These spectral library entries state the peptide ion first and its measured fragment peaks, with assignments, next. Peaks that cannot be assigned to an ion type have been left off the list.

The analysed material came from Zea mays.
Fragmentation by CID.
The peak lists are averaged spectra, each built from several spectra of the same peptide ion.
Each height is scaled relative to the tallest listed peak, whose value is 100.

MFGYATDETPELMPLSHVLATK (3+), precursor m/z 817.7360
251.116,"38" = a2
279.111,"22" = b2
292.124,"5" = internal-GYA
336.131,"36" = b3
368.154,"9" = internal-FGY
432.274,"8" = y4
439.190,"11" = internal-FGYA
447.165,"7" = internal-TDET
471.198,"42" = a4
483.285,"31" = y9++
499.193,"21" = b4
531.340,"6" = y5
542.235,"15" = a5
548.804,"10" = y10++
570.230,"20" = b5
653.266,"8" = b6-H2O
668.398,"10" = y6
671.276,"10" = b6
718.393,"51" = y13++
755.430,"17" = y7
768.916,"18" = y14++
774.045,"14" = y21+++
786.304,"11" = b7
811.722,"13" = parent-H2O+++
833.436,"11" = y15++
868.514,"9" = y8
890.950,"24" = y16++
915.343,"11" = b8
941.472,"54" = y17++
965.565,"100" = y9
976.990,"65" = y18++
998.380,"9" = b9-H2O
1016.388,"19" = b9
1058.521,"16" = y19++
1078.026,"7" = y20-H2O++
1087.032,"74" = y20++
1096.604,"21" = y10
1160.566,"12" = y21++
1209.686,"6" = y11
1242.482,"14" = b11
1355.567,"7" = b12
1435.782,"10" = y13
Match confidence: 99%

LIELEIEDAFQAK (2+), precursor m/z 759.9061
201.121,"6" = y2-NH3
227.170,"9" = b2
346.199,"9" = y3
469.292,"6" = b4
493.276,"9" = y4
516.748,"6" = y9-H2O++
564.306,"14" = y5
570.346,"17" = a5
573.284,"5" = y10-H2O++
598.338,"19" = b5
679.336,"34" = y6
711.414,"24" = b6
791.364,"10" = y7-NH3
808.372,"100" = y7
840.455,"8" = b7
921.453,"45" = y8
1032.489,"15" = y9-H2O
1050.494,"64" = y9
1163.583,"37" = y10
1292.620,"14" = y11
1293.636,"20" = y11 iso1
Match confidence: 99%

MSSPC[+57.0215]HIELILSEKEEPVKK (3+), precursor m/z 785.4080
275.203,"29" = y2
471.313,"15" = y4
537.287,"23" = y9++
584.775,"53" = b10++
593.828,"21" = y10++
683.697,"73" = y17+++
729.404,"65" = y6
779.388,"78" = parent-H2O+++
827.970,"17" = y14++
828.476,"27" = y14++ iso1
857.492,"33" = y7
896.504,"18" = y15++
897.004,"34" = y15++ iso1
942.430,"18" = b16++
976.529,"26" = y16++
986.542,"37" = y8
1025.039,"100" = y17++
1040.494,"55" = b18++
1055.453,"45" = b9
1073.564,"39" = y9
1074.577,"40" = y9 iso1
Match confidence: 99%

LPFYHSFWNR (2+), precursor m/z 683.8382
358.207,"17" = b3
475.233,"14" = y3
578.761,"32" = y8++
622.301,"18" = y4
627.287,"100" = y9++
658.327,"22" = b5
674.823,"39" = parent-H2O++
709.331,"72" = y5
846.390,"72" = y6
1009.448,"32" = y7
1156.517,"36" = y8
1253.571,"6" = y9
Match confidence: 99%

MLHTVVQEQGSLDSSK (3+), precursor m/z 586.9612
382.186,"12" = b3
436.199,"12" = y4
549.279,"13" = y5
554.302,"7" = a5
564.286,"17" = b5-H2O
582.297,"36" = b5
636.311,"17" = y6
681.365,"54" = b6
693.330,"100" = y7
804.361,"25" = y8-NH3
809.424,"24" = b7
821.387,"30" = y8
938.461,"17" = b8
950.430,"20" = y9
Match confidence: 99%